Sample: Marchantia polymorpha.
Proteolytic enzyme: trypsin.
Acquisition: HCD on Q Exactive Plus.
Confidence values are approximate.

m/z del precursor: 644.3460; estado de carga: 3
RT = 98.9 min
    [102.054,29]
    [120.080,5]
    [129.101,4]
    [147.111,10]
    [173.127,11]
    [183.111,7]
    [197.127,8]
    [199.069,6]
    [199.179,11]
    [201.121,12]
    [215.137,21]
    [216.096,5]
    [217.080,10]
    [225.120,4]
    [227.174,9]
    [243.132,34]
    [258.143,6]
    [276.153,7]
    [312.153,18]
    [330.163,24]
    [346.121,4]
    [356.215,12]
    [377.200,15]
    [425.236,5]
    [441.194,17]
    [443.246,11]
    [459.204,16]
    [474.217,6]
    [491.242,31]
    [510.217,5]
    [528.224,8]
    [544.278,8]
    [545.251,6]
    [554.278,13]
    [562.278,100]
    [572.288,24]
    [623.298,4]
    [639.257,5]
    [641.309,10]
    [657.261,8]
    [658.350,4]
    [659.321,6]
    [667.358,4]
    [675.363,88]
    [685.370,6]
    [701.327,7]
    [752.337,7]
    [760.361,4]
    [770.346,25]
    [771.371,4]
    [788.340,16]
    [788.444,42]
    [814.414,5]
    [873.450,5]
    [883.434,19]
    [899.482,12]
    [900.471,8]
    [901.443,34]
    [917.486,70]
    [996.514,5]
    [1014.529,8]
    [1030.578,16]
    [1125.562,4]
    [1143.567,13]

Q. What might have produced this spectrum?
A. LSELESELIEILANTEK
Conf.: confident, 99%
Alternatives: none

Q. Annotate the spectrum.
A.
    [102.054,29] immonium E
    [120.080,5] unknown
    [129.101,4] y1-18
    [147.111,10] y1
    [173.127,11] a2
    [183.111,7] b2-18
    [197.127,8] unknown
    [199.069,6] int. SE-18
    [199.179,11] int. LI-28
    [201.121,12] b2
    [215.137,21] int. EL-28
    [216.096,5] int. NT
    [217.080,10] int. SE
    [225.120,4] int. EL-18
    [227.174,9] int. LI
    [243.132,34] int. EL
    [258.143,6] y2-18
    [276.153,7] y2
    [312.153,18] b3-18
    [330.163,24] b3
    [346.121,4] int. ESE
    [356.215,12] int. ELI
    [377.200,15] y3
    [425.236,5] b4-18
    [441.194,17] unknown
    [443.246,11] b4
    [459.204,16] int. SELE
    [474.217,6] y4-17
    [491.242,31] y4
    [510.217,5] unknown
    [528.224,8] unknown
    [544.278,8] unknown
    [545.251,6] y5-17
    [554.278,13] b5-18
    [562.278,100] y5
    [572.288,24] b5
    [623.298,4] unknown
    [639.257,5] unknown
    [641.309,10] b6-18
    [657.261,8] unknown
    [658.350,4] unknown
    [659.321,6] b6
    [667.358,4] unknown
    [675.363,88] y6
    [685.370,6] unknown
    [701.327,7] unknown
    [752.337,7] unknown
    [760.361,4] unknown
    [770.346,25] b7-18
    [771.371,4] unknown
    [788.340,16] unknown
    [788.444,42] y7
    [814.414,5] unknown
    [873.450,5] a8
    [883.434,19] b8-18
    [899.482,12] y8-18
    [900.471,8] unknown
    [901.443,34] b8
    [917.486,70] y8
    [996.514,5] b9-18
    [1014.529,8] b9
    [1030.578,16] y9
    [1125.562,4] b10-18
    [1143.567,13] b10

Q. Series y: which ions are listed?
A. y1, y2, y3, y4, y5, y6, y7, y8 and y9.

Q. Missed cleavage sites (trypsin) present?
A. The peptide contains none.

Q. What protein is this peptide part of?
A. V-type proton ATPase subunit a (AXG93_1971s1020, A0A176WJ14), residues 100 to 116 (other genes whose proteins hold it: 1).